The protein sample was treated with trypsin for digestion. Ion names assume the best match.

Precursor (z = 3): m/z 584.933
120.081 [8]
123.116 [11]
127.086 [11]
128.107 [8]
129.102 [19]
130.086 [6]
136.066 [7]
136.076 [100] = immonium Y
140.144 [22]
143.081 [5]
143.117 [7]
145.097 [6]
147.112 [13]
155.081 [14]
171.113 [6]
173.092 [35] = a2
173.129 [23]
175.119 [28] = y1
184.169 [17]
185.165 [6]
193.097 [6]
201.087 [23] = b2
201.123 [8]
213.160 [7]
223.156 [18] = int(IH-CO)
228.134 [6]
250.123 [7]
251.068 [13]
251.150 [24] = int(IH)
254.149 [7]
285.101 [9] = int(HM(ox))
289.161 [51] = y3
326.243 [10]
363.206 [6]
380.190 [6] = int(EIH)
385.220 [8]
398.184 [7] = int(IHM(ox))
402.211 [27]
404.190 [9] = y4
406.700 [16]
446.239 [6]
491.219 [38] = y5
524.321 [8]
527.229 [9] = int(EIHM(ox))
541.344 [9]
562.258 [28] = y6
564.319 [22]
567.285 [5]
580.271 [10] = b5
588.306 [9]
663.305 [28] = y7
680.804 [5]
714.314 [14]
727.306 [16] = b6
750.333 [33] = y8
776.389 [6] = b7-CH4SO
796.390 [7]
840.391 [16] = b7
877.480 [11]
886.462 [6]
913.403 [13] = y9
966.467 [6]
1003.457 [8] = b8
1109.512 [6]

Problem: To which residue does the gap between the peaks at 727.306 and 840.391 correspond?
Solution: The difference is 113.085, which corresponds to leucine or isoleucine (L/I), residue mass 113.084.

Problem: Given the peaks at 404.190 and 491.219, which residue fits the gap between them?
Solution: Gap 87.029: serine (S), residue mass 87.032.

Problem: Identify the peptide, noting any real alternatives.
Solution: AEEIHM(ox)IYSTASDGGR
Est. probability: 0.99